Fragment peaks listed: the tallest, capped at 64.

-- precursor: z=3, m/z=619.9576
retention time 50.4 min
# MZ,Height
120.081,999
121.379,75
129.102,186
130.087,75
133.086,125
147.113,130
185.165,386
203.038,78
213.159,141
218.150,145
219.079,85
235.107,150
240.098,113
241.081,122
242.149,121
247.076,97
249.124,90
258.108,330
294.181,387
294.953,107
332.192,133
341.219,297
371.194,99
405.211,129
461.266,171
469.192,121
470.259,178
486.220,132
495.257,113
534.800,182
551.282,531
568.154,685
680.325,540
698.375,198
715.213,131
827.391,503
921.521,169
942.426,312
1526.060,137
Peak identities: 147.113: y1, 294.181: y2, 551.282: y4, 680.325: y5, 827.391: y6, 942.426: y7, 213.159: b2, 341.219: b3, 470.259: b4, 698.375: b6, 129.102: y1-H2O, 130.087: y1-NH3, 405.211: y3-NH3, 185.165: a2, 219.079: int. MS, 240.098: int. QE-H2O, 242.149: int. LQ, 247.076: int. DM, 258.108: int. QE, 371.194: int. LQE, 486.220: int. QELD, 120.081: imm. F
Assignment: VLQELDMSDFEEQFK [0.99]
Mods: none
Chemical formula: C82H124N18O29S
Precursor mass error: +0.4 ppm
Bonds covered: 10 of 14
Source protein: Formin-like protein 1 (FMNL1, O95466)
Protein positions: 668-682
Taxon: Homo sapiens
Measured neutral mass: 1856.851 Da
Order taken from the database: V1-L2, L5-D6, M7-S8, E12-Q13

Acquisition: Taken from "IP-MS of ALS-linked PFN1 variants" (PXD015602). The sample analysed here came from Homo sapiens. The proteins had been digested by trypsin. MS instrument: Q Exactive | fragmentation: HCD.